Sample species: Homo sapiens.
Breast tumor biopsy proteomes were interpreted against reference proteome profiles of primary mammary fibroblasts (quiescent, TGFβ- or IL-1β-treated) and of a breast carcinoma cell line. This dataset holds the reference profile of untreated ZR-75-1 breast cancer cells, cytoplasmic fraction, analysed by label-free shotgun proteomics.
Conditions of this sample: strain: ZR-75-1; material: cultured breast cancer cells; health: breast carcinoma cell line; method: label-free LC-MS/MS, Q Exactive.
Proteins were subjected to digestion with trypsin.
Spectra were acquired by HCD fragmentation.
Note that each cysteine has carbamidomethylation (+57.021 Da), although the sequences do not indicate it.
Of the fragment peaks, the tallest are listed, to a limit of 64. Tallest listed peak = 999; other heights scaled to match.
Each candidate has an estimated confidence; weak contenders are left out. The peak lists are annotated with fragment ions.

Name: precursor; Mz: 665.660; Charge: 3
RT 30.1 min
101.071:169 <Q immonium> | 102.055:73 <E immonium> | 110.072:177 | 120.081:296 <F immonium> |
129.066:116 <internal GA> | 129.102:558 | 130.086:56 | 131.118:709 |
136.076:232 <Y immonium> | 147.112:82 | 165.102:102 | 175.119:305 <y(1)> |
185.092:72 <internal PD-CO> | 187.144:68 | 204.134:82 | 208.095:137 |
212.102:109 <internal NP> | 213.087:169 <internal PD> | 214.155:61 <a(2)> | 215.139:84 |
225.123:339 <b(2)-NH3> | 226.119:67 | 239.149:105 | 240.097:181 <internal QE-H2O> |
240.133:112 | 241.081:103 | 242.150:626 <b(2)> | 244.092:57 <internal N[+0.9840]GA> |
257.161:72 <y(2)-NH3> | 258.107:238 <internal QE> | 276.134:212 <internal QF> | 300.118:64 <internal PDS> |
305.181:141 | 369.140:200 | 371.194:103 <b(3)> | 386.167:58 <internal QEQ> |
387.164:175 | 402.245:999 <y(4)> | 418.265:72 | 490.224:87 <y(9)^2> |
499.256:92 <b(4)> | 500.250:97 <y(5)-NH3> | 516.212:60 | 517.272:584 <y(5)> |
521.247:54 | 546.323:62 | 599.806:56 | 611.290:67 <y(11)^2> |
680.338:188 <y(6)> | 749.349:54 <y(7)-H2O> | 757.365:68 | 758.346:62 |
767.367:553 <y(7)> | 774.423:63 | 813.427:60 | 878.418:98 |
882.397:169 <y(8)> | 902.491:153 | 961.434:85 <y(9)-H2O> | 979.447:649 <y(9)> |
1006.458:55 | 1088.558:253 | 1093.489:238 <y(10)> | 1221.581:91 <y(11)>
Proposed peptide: IQEQFQKNPDSYN[+0.9840]GAVR, 99%
Theoretical neutral mass: 1993.9494 Da; Bonds covered: 12 of 16; Source protein: NudC domain-containing protein 3 (NUDCD3, Q8IVD9); Species: Homo sapiens